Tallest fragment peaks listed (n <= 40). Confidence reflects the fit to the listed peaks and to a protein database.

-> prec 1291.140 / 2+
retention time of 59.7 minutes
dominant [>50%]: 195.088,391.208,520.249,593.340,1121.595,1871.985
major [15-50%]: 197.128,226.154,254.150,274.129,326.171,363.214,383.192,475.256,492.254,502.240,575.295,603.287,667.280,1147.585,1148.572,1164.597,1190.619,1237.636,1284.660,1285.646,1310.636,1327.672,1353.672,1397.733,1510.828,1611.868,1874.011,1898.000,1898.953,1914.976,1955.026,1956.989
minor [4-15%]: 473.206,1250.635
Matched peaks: nothing assigned
Candidates: not identified

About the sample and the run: The digestion used trypsin. MS/MS fragmentation: HCD.